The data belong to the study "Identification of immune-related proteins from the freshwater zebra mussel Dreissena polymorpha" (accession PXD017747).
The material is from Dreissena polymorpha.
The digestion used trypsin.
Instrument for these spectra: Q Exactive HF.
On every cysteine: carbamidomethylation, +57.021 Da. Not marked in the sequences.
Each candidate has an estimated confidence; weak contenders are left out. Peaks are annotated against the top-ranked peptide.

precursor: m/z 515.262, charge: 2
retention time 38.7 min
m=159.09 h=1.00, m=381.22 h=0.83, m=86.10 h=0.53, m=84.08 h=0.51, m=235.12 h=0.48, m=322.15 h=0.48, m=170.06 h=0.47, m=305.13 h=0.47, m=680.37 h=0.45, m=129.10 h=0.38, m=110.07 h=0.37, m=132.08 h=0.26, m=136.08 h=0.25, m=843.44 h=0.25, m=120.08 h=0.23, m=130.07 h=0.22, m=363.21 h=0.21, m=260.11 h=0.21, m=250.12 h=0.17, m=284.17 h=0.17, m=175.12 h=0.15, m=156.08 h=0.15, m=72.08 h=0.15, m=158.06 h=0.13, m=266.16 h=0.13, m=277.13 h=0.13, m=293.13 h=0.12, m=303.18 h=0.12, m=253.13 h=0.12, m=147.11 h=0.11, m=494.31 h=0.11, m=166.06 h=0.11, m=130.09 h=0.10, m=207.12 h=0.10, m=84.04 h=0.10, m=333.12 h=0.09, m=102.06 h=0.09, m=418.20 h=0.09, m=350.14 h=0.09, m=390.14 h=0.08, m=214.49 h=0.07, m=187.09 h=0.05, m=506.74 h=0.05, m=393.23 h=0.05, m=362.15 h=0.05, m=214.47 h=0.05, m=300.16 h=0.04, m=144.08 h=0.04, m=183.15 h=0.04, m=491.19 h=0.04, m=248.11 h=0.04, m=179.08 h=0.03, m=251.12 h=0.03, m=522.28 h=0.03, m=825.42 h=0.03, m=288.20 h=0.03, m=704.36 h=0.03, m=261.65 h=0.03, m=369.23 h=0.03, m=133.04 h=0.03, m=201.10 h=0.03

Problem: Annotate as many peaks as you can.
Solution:
84.04 imm E-H2O
84.08 imm K-NH3
86.10 imm L/I
102.06 imm E
110.07 imm H
129.10 y1-H2O
130.09 y1-NH3
136.08 imm Y
147.11 y1
159.09 imm W
207.12 PH-CO internal
235.12 PH internal
266.16 y2-H2O
284.17 y2
300.16 GEL internal
303.18 y5-H2O^2
322.15 a2
350.14 YGE internal
363.21 y3-H2O
381.22 y3
494.31 y4
506.74 precursor-NH3^2
680.37 y6
825.42 y7-H2O
843.44 y7

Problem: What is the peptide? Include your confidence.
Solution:
* WYGELPHK (prob. 99%)

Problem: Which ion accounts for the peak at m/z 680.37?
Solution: Peak at m/z 680.37, assigned y6: the last 6 residues (GELPHK), charge 1+.

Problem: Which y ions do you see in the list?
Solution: y1, y2, y3, y4, y6 and y7.

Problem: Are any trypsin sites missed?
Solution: It has none.

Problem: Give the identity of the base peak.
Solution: Ion imm W is the peak at m/z 159.09: the immonium ion of tryptophan.